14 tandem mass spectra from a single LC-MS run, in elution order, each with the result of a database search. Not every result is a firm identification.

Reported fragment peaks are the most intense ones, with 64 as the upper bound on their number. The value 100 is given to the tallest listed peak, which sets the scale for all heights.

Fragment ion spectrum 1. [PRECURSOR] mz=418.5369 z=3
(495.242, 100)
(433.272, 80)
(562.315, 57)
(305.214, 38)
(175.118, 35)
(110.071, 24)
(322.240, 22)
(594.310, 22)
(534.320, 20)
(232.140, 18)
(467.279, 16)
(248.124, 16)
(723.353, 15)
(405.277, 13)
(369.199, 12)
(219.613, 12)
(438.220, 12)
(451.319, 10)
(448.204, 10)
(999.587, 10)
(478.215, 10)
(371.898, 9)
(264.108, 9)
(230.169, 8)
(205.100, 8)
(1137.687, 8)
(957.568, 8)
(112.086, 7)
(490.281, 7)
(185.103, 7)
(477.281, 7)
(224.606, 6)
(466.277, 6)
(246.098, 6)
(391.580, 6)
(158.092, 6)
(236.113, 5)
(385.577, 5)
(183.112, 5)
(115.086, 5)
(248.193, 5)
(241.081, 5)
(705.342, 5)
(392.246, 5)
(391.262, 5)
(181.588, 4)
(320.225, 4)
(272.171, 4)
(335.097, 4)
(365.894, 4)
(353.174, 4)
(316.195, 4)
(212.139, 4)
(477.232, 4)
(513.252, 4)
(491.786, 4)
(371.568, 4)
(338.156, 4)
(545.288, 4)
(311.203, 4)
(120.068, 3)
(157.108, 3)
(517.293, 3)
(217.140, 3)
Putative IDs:
  (+304.21)-QEVGS(+79.97)HGR [confident]
Formula: C42[13C]7H82N15[15N]2O19P
Monoisotopic mass: 1252.5886 Da
Cleavages seen: 5 of 7
Residues whose order the peaks leave open: V3-S5
Assignments:
  110.071 immonium H
  112.086 immonium R-NH3
  157.108 y1-H2O
  158.092 y1-NH3
  175.118 y1
  185.103 y3^2
  219.613 y4-H3PO4^2
  232.140 y2
  248.124 y5-H3PO4^2
  305.214 cleaved tag
  369.199 y3
  405.277 a1
  433.272 b1
  438.220 y4-H3PO4
  495.242 y5-H3PO4
  534.320 a2
  545.288 b2-NH3
  562.315 b2
  594.310 y6-H3PO4
  723.353 y7-H3PO4

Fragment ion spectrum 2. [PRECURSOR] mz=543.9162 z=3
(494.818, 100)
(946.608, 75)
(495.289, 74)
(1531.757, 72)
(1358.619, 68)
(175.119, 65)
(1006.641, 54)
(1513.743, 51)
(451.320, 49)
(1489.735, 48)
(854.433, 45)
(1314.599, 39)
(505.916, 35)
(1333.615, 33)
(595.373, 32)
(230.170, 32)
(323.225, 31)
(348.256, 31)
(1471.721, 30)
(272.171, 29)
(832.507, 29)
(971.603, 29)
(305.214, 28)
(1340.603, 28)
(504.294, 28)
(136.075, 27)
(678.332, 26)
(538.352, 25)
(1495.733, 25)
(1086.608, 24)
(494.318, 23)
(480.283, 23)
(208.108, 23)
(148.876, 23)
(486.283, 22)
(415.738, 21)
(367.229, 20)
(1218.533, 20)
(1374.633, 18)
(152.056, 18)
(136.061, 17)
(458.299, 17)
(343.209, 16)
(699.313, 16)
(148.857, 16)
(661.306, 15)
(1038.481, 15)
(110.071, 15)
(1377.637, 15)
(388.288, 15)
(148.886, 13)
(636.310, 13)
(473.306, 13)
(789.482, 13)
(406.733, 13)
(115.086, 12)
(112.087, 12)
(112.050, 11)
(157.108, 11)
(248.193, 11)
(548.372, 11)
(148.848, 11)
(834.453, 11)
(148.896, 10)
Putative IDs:
  (+304.21)-DRYDS(+79.97)DRYR [probable]
Formula: C59[13C]7H102N19[15N]2O25P
Monoisotopic mass: 1628.7269 Da
Cleavages seen: 2 of 8
Residues whose order the peaks leave open: D1-D4, S5-Y8
Assignments:
  112.087 immonium R-NH3
  136.075 immonium Y
  157.108 y1-H2O
  175.119 y1
  305.214 cleaved tag
  678.332 y5-H3PO4
  854.433 b4
  1038.481 b6-H3PO4

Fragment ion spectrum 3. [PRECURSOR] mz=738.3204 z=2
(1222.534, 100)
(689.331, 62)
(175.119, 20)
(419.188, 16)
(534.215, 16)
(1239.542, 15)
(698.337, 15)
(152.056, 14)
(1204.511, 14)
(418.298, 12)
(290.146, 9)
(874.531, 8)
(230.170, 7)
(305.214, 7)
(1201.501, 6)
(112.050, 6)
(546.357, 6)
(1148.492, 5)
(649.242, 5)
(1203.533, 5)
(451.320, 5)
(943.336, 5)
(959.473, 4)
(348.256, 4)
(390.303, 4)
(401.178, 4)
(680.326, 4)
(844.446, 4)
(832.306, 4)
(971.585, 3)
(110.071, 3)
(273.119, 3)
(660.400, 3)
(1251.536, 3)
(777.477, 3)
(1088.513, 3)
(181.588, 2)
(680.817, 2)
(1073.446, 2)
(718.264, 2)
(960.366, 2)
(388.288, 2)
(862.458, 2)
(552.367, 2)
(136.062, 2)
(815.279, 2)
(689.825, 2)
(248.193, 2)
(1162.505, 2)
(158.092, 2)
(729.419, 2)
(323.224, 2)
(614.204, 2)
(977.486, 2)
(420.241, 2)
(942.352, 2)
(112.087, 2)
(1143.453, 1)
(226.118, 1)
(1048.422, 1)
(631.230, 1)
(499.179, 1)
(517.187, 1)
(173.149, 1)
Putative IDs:
  (+304.21)-LQNS(+79.97)DDEDR [confident]
Formula: C49[13C]7H92N15[15N]2O27P
Monoisotopic mass: 1474.6262 Da
Cleavages seen: 8 of 8
Residues whose order the peaks leave open: none
Assignments:
  112.087 immonium R-NH3
  158.092 y1-NH3
  175.119 y1
  273.119 y2-NH3
  290.146 y2
  305.214 cleaved tag
  390.303 a1
  401.178 y3-H2O
  418.298 b1
  419.188 y3
  517.187 y4-NH3
  534.215 y4
  546.357 b2
  631.230 y5-H2O
  649.242 y5
  660.400 b3
  689.331 prec-H3PO4^2
  718.264 y6-H3PO4
  729.419 b4-H3PO4
  832.306 y7-H3PO4
  844.446 b5-H3PO4
  959.473 b6-H3PO4
  960.366 y8-H3PO4
  1088.513 b7-H3PO4
  1203.533 b8-H3PO4

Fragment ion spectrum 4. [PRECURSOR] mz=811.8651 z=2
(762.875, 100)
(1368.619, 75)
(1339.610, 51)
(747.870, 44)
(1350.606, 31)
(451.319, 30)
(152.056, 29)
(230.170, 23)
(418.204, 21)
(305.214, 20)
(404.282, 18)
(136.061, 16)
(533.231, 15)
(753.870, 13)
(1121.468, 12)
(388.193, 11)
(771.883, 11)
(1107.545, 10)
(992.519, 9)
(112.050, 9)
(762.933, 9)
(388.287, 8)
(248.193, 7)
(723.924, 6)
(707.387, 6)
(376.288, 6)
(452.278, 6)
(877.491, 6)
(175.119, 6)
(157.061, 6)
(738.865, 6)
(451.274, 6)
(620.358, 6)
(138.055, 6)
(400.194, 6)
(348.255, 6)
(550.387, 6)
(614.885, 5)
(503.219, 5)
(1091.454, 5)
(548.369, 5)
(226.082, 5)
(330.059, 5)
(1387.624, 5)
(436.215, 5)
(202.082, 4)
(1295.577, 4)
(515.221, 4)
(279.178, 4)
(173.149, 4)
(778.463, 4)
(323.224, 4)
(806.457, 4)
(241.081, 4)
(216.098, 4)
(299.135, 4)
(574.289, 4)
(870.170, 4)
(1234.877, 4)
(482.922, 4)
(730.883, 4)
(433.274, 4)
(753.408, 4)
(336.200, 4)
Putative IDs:
  (+304.21)-VSESVADDSS(+79.97)SR [unlikely]
  (+304.21)-VSESVADDS(+79.97)SSR [unlikely]
  (+304.21)-VSESVADDSSS(+79.97)R [unlikely]
Assignments, assuming the first:
  175.119 y1
  305.214 cleaved tag
  376.288 a1
  404.282 b1
  418.204 y4-H3PO4
  533.231 y5-H3PO4
  620.358 b3
  707.387 b4
  762.875 prec-H3PO4^2
  778.463 a5
  806.457 b5
  877.491 b6
  992.519 b7
  1107.545 b8
  1121.468 y11-H3PO4

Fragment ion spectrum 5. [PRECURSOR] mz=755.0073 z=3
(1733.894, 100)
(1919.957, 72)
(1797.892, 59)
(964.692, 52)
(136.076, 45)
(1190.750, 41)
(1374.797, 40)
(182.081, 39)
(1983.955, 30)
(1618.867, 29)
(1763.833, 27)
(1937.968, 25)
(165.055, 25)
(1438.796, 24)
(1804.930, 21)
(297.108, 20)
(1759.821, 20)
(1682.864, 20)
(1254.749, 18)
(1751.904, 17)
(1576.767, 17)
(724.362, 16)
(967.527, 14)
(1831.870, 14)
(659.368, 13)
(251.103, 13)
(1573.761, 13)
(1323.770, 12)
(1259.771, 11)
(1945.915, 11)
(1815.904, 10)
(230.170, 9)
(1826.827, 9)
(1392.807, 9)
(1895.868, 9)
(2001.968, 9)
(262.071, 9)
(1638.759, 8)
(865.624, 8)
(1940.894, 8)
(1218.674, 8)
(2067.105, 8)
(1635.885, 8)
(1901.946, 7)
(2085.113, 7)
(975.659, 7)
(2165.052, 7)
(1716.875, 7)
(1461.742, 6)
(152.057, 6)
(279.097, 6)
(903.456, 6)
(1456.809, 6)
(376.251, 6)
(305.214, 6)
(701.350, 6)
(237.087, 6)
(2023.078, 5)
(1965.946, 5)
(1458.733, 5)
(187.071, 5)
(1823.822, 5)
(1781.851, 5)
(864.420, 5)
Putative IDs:
  (+304.21)-RK(+304.21)VM(+15.99)DS(+79.97)DEDDADY [confident]
Formula: C78[13C]14H146N19[15N]4O38PS
Monoisotopic mass: 2262.0009 Da
Cleavages seen: 4 of 12
Residues whose order the peaks leave open: R1-D5, S6-D10
Assignments:
  136.076 immonium Y
  182.081 y1
  279.097 y2-H2O
  297.108 y2
  305.214 cleaved tag
  865.624 a2
  964.692 a3
  975.659 b3-NH3
  1190.750 b5-CH4SO
  1254.749 b5
  1323.770 b6-H3PO4
  1438.796 b7-H3PO4
  1682.864 b9-H3PO4
  1763.833 b9-NH3
  1797.892 b10-H3PO4
  1831.870 b10-CH4SO
  1895.868 b10
  1983.955 b12-H3PO4

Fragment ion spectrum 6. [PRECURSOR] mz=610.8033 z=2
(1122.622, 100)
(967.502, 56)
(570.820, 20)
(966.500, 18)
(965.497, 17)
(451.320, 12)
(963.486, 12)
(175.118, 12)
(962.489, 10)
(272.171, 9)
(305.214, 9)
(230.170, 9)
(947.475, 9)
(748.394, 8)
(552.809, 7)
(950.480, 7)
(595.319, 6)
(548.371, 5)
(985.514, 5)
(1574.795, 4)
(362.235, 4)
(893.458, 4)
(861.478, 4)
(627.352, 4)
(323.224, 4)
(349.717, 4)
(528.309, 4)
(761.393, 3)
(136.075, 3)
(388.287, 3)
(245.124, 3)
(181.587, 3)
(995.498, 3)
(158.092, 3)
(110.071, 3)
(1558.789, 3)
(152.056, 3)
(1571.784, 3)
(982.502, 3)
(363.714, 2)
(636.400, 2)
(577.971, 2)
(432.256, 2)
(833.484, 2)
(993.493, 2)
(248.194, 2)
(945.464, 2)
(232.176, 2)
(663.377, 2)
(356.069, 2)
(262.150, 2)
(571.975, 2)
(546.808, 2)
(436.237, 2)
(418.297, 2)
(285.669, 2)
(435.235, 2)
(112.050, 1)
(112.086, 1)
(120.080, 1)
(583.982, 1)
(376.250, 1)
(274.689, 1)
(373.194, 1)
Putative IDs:
  (+304.21)-GPS(+79.97)YGLSR [probable]
Formula: C44[13C]7H83N12[15N]2O18P
Monoisotopic mass: 1219.5923 Da
Cleavages seen: 5 of 7
Residues whose order the peaks leave open: P2-S3, G5-L6
Assignments:
  112.086 immonium R-NH3
  136.075 immonium Y
  158.092 y1-NH3
  175.118 y1
  245.124 y2-NH3
  262.150 y2
  305.214 cleaved tag
  362.235 b1
  432.256 y4
  528.309 b3-H3PO4
  595.319 y5
  748.394 b5-H3PO4
  761.393 y7-H3PO4
  861.478 b6-H3PO4

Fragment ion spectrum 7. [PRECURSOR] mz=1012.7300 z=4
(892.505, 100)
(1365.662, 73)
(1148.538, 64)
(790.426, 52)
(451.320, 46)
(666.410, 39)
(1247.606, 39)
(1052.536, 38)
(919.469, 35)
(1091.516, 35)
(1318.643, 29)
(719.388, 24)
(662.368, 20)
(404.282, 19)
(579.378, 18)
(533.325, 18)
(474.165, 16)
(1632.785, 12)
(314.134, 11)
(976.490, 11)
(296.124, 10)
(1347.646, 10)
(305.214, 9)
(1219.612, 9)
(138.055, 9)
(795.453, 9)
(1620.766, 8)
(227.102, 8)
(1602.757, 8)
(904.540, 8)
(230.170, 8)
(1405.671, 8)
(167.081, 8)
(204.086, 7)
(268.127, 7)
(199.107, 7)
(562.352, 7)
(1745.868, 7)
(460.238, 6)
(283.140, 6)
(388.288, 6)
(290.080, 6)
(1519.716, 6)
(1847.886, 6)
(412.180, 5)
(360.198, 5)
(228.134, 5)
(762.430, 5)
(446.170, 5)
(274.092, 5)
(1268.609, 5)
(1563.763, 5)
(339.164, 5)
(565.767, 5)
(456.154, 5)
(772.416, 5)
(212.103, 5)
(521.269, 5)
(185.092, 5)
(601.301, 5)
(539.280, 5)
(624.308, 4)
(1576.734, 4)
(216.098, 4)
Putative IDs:
  (+304.21)-VEEGAEGDGVASNTQVQASALS(+79.97)PTPSEC(+57.02)PESQK(+304.21) [probable]
Formula: C152[13C]14H270N41[15N]4O67PS
Monoisotopic mass: 4046.8913 Da
Cleavages seen: 24 of 32
Residues whose order the peaks leave open: Q15-V16, Q17-S22, P23-T24, S26-E27
Assignments:
  167.081 int(PS-H2O)
  185.092 int(PS)
  199.107 int(PT)
  216.098 int(NT)
  227.102 int(PE)
  228.134 int(QV)
  290.080 int(EC(+57.02))
  296.124 int(PSE-H2O)
  305.214 cleaved tag
  314.134 int(PSE)
  404.282 b1
  451.320 y1
  474.165 int(PSEC(+57.02))
  533.325 b2
  562.352 y2-NH3
  579.378 y2
  662.368 b3
  666.410 y3
  719.388 b4
  762.430 a5
  772.416 b5-H2O
  790.426 b5
  795.453 y4
  892.505 y5
  919.469 b6
  976.490 b7
  1052.536 y6
  1091.516 b8
  1148.538 b9
  1219.612 a10
  1247.606 b10
  1268.609 y8
  1318.643 b11
  1347.646 y9-H2O
  1365.662 y9
  1405.671 b12
  1519.716 b13
  1563.763 y11
  1602.757 b14-H2O
  1620.766 b14
  1632.785 y12-H3PO4
  1745.868 y13-H3PO4
  1847.886 b16

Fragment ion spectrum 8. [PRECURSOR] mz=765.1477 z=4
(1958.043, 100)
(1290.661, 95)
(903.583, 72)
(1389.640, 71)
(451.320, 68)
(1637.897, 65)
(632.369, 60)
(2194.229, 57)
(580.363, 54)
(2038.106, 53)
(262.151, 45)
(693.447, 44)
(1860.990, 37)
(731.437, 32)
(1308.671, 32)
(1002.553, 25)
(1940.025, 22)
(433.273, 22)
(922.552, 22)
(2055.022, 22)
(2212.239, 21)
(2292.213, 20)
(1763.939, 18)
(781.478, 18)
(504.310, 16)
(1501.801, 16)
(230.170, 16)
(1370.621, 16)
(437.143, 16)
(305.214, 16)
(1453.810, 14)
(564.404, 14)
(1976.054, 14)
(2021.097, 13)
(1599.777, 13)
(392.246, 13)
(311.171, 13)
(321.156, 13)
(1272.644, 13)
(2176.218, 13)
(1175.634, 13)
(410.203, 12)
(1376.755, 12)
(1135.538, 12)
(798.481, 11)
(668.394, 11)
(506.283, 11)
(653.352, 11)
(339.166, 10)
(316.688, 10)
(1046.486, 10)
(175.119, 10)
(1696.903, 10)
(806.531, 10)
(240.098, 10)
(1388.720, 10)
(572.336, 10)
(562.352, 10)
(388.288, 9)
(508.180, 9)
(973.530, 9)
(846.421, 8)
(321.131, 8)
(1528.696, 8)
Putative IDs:
  (+304.21)-QAQVVGDPPGS(+79.97)PSPVQRPTTLALDSR [probable]
Formula: C122[13C]7H215N36[15N]2O45P
Monoisotopic mass: 3056.5617 Da
Cleavages seen: 10 of 25
Residues whose order the peaks leave open: V5-D7, P8-S11, P12-S13, P14-R17, P18-D24
Assignments:
  175.119 y1
  262.151 y2
  305.214 cleaved tag
  433.273 b1
  504.310 b2
  632.369 b3
  731.437 b4
  973.530 y9
  1002.553 b7
  1453.810 y13
  1637.897 y15
  1763.939 y17-H3PO4
  1860.990 y18-H3PO4
  1958.043 y19-H3PO4

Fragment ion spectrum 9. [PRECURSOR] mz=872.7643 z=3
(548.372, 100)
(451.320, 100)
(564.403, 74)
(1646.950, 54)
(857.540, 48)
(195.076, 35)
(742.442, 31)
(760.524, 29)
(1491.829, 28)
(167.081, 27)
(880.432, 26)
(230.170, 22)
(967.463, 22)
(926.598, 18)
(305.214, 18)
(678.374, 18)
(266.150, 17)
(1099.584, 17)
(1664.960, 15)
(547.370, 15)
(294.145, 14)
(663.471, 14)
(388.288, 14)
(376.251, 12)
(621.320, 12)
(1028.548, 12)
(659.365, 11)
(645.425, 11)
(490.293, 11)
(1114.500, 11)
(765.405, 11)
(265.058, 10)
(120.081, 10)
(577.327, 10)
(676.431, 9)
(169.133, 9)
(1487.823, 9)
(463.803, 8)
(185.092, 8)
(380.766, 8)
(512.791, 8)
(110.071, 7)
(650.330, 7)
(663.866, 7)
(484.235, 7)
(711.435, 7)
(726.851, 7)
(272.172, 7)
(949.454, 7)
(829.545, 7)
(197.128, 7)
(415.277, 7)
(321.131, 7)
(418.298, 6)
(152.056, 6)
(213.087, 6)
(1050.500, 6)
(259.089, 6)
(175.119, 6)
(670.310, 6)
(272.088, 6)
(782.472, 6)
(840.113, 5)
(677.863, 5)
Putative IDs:
  (+304.21)-ANSTSDSM(+15.99)FTETPS(+79.97)PVLK(+304.21) [confident]
Formula: C97[13C]14H181N22[15N]4O41PS
Monoisotopic mass: 2615.2687 Da
Cleavages seen: 13 of 17
Residues whose order the peaks leave open: F9-T12, P13-S14
Assignments:
  120.081 immonium F
  305.214 cleaved tag
  376.251 b1
  380.766 y4^2
  415.277 y5-H3PO4^2
  451.320 y1
  463.803 y6-H3PO4^2
  490.293 b2
  512.791 y6^2
  564.403 y2
  577.327 b3
  663.471 y3
  678.374 b4
  760.524 y4
  765.405 b5
  829.545 y5-H3PO4
  880.432 b6
  926.598 y6-H3PO4
  949.454 b7-H2O
  967.463 b7
  1050.500 b8-CH4SO
  1114.500 b8

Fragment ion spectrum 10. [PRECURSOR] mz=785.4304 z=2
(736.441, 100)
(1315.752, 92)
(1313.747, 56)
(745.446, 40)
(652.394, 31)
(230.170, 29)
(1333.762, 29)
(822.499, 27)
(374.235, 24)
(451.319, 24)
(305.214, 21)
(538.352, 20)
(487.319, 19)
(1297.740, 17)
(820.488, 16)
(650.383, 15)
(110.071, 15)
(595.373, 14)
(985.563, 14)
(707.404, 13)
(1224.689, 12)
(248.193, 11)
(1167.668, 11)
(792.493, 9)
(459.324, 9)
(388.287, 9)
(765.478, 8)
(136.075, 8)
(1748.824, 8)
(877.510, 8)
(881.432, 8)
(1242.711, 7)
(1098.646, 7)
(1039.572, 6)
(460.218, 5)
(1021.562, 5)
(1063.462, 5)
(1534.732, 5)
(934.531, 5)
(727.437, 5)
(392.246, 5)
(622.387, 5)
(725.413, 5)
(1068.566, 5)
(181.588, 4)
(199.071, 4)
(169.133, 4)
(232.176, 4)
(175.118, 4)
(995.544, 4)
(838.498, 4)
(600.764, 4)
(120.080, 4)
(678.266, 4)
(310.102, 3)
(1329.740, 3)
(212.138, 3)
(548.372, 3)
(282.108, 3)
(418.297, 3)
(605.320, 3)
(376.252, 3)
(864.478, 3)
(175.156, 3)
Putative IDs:
  (+304.21)-S(+79.97)LYGLGGSK(+304.21) [confident]
Formula: C55[13C]14H115N12[15N]4O22P
Monoisotopic mass: 1568.8461 Da
Cleavages seen: 8 of 8
Residues whose order the peaks leave open: none
Assignments:
  136.075 immonium Y
  305.214 cleaved tag
  374.235 y5-H2O^2
  451.319 y1
  487.319 b2-H3PO4
  538.352 y2
  595.373 y3
  650.383 b3-H3PO4
  652.394 y4
  707.404 b4-H3PO4
  736.441 prec-H3PO4^2
  765.478 y5
  820.488 b5-H3PO4
  822.499 y6
  877.510 b6-H3PO4
  934.531 b7-H3PO4
  985.563 y7
  1021.562 b8-H3PO4
  1098.646 y8

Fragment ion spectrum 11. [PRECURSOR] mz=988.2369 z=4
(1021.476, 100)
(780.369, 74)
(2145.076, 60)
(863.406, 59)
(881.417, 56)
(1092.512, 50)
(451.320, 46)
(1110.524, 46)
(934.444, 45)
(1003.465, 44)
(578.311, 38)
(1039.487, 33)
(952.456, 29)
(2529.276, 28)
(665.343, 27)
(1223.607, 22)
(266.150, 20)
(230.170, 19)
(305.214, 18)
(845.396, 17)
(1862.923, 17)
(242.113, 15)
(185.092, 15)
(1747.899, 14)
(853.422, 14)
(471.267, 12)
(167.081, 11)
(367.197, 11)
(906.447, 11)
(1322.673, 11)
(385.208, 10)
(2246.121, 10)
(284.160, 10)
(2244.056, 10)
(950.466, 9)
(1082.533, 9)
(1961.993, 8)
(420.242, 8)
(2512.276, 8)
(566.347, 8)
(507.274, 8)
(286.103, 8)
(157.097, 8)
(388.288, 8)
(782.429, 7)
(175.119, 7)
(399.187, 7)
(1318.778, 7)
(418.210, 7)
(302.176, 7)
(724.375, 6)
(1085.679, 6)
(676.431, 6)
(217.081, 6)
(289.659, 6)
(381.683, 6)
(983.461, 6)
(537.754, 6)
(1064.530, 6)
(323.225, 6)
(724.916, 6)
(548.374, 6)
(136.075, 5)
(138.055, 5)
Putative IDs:
  (+304.21)-DSASDTASAIVPSVTPSVDS(+79.97)DDESFSK(+304.21)DK(+304.21) [probable]
  (+304.21)-DSASDTASAIVPSVT(+79.97)PSVDSDDESFSK(+304.21)DK(+304.21) [unlikely]
Formula: C146[13C]21H269N34[15N]6O66P
Monoisotopic mass: 3948.9187 Da
Cleavages seen: 17 of 28
Residues whose order the peaks leave open: P12-T15, P16-D21, E23-F25, S26-K27
Assignments, assuming the first:
  157.097 int(PS-CO)
  167.081 int(PS-H2O)
  185.092 int(PS)
  217.081 int(DT)
  266.150 int(VPS-H2O)
  284.160 int(VPS)
  305.214 cleaved tag
  385.208 int(PSVT)
  399.187 int(PSVD)
  420.242 b1
  451.320 y1
  507.274 b2
  566.347 y2
  578.311 b3
  665.343 b4
  724.916 y7^2
  780.369 b5
  782.429 y8^2
  853.422 a6
  863.406 b6-H2O
  881.417 b6
  934.444 b7-H2O
  952.456 b7
  1021.476 b8-H2O
  1039.487 b8
  1082.533 a9
  1085.679 y4
  1092.512 b9-H2O
  1110.524 b9
  1223.607 b10
  1322.673 b11
  1747.899 y10-H3PO4
  1862.923 y11-H3PO4
  1961.993 y12-H3PO4
  2244.056 y14

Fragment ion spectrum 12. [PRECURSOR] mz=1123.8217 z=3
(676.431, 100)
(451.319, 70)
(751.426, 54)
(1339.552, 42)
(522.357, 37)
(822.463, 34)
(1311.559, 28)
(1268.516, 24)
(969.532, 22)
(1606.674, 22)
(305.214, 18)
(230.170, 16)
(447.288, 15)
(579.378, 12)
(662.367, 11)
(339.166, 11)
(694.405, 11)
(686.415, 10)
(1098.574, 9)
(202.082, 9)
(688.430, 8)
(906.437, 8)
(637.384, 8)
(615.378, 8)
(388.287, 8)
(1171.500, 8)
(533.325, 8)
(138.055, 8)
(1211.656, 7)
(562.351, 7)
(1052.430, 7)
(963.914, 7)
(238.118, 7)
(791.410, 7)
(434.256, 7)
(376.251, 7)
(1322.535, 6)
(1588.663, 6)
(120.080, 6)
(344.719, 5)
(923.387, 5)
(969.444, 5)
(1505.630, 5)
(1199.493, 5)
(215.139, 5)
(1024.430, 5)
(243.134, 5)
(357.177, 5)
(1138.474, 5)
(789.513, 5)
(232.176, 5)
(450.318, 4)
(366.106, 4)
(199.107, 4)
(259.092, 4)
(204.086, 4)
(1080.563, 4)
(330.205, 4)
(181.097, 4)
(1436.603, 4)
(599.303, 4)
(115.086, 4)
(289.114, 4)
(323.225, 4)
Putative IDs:
  (+304.21)-VEEEDTGDPFGFDSDDESLPVS(+79.97)S(+79.97)K(+304.21) [unlikely]
  (+304.21)-VEEEDT(+79.97)GDPFGFDSDDESLPVSS(+79.97)K(+304.21) [unlikely]
  (+304.21)-VEEEDT(+79.97)GDPFGFDSDDES(+79.97)LPVSSK(+304.21) [unlikely]
  (+304.21)-VEEEDTGDPFGFDS(+79.97)DDESLPVSS(+79.97)K(+304.21) [unlikely]
Assignments, assuming the first:
  120.080 immonium F
  305.214 cleaved tag
  451.319 y1
  533.325 b2
  662.367 b3
  791.410 b4
  906.437 b5

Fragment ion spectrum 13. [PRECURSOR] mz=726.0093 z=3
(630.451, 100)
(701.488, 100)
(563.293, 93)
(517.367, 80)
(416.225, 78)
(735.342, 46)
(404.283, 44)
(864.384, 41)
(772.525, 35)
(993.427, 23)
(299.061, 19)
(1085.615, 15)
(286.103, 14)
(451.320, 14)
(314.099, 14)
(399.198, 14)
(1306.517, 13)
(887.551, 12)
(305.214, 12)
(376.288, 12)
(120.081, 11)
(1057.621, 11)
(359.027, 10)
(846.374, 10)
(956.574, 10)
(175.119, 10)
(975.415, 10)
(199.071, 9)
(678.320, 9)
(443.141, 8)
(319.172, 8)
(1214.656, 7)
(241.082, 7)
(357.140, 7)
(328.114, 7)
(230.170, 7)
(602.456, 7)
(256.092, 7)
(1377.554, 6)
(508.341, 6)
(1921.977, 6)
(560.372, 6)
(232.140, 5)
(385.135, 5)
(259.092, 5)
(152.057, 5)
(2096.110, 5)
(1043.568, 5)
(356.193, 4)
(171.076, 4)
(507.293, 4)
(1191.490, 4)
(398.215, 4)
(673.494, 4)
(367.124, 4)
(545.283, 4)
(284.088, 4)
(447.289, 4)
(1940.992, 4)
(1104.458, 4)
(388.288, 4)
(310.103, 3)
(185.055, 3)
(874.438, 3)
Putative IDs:
  (+304.21)-VLLAADS(+79.97)EEEGDFPSGR [confident]
Formula: C84[13C]7H144N21[15N]2O36P
Monoisotopic mass: 2175.0057 Da
Cleavages seen: 15 of 16
Residues whose order the peaks leave open: S7-E8
Assignments:
  120.081 immonium F
  175.119 y1
  232.140 y2
  241.082 int(EE-H2O)
  259.092 int(EE)
  305.214 cleaved tag
  319.172 y3
  376.288 a1
  398.215 y4-H2O
  399.198 y4-NH3
  404.283 b1
  416.225 y4
  517.367 b2
  545.283 y5-H2O
  563.293 y5
  602.456 a3
  630.451 b3
  673.494 a4
  678.320 y6
  701.488 b4
  735.342 y7
  772.525 b5
  846.374 y8-H2O
  864.384 y8
  887.551 b6
  956.574 b7-H3PO4
  975.415 y9-H2O
  993.427 y9
  1085.615 b8-H3PO4
  1104.458 y10-H2O
  1191.490 y11-H3PO4
  1214.656 b9-H3PO4
  1306.517 y12-H3PO4
  1377.554 y13-H3PO4

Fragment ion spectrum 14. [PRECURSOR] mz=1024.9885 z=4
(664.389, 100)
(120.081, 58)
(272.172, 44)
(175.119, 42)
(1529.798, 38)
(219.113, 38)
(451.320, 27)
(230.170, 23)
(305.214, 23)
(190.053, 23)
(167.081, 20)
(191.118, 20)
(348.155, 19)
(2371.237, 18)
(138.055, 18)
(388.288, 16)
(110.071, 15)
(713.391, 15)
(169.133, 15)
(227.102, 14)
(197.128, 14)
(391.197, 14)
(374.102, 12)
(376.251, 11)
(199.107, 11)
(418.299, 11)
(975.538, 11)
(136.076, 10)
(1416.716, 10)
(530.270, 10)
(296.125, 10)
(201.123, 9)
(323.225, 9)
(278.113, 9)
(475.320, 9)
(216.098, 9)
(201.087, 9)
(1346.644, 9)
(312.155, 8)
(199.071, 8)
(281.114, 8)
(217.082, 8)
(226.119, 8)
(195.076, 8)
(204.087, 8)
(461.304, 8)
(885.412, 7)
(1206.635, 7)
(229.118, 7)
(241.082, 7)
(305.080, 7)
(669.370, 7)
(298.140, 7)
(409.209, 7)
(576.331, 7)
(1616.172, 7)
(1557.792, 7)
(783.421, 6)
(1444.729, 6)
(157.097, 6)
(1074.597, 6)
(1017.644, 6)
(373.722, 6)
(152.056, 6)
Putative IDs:
  (+42.01)-M(+15.99)DS(+79.97)ASQDINLNSPNK(+304.21)GVLSDFMTDVPVDPGVVHR [unlikely]
  (+42.01)-M(+15.99)DSASQDINLNS(+79.97)PNK(+304.21)GVLSDFMTDVPVDPGVVHR [unlikely]
  (+42.01)-M(+15.99)DSAS(+79.97)QDINLNSPNK(+304.21)GVLSDFMTDVPVDPGVVHR [unlikely]
Assignments, assuming the first:
  110.071 immonium H
  120.081 immonium F
  175.119 y1
  190.053 b1
  241.082 b2-CH4SO
  305.080 b2
  305.214 cleaved tag
  312.155 int(DVP)
  374.102 b3-H3PO4
  409.209 int(PVDP)
  664.389 y6
  975.538 y9
  1074.597 y10

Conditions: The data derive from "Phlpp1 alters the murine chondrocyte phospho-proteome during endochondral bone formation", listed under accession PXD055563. Organism: Mus musculus. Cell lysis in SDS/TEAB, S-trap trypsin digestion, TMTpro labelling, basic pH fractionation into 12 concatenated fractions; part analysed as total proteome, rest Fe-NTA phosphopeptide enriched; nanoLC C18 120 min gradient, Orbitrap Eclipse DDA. Experimental condition: material: chondrocytes; extract: phosphopeptide enriched (Fe-NTA); fraction: 05. Peptides were produced with trypsin as the protease.